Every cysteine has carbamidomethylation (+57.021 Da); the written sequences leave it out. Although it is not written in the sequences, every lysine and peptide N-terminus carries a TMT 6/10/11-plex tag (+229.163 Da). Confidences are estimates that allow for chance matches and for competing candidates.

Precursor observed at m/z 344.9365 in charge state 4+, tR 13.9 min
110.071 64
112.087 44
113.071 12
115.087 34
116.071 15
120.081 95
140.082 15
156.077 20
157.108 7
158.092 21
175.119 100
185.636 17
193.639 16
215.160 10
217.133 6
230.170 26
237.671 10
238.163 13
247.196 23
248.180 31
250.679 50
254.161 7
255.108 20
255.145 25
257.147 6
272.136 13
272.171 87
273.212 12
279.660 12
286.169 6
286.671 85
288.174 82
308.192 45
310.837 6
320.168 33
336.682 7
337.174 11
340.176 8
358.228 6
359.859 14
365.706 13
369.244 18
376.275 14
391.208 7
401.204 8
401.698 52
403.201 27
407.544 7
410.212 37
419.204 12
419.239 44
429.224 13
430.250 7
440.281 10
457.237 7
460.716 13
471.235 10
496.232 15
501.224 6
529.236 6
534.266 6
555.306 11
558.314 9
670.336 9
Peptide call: RADDDRFPR (99%)
PTMs: only the fixed ones
Formula: C55[13C]4H94N19[15N]O18
Theoretical neutral mass: 1375.7160 Da
Error: +0.7 ppm
Backbone bonds with an ion: 7 of 8
Observed mass: 1375.717 Da
Labelled peaks: {"112.087": "Imm-R-NH3", "120.081": "Imm-F", "157.108": "y1-H2O", "158.092": "y1-NH3", "175.119": "y1", "193.639": "b1^2+", "230.170": "cleaved tag", "254.161": "y2-H2O", "255.145": "y2-NH3", "272.136": "int(DR)", "272.171": "y2", "279.660": "y4-NH3^2+", "286.671": "b3^2+", "288.174": "y4^2+", "320.168": "b6^3+", "336.682": "y5-H2O^2+", "337.174": "y5-NH3^2+", "401.698": "b5^2+", "403.201": "y6^2+", "419.204": "int(DRF)", "419.239": "y3", "440.281": "b2-NH3", "460.716": "y7^2+", "471.235": "b6-NH3^2+", "496.232": "y8^2+", "555.306": "b3-NH3", "558.314": "y4-NH3", "670.336": "b4-NH3"}

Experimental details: The material is from Homo sapiens. Digestion of the proteins employed trypsin. Acquisition: HCD on Q Exactive.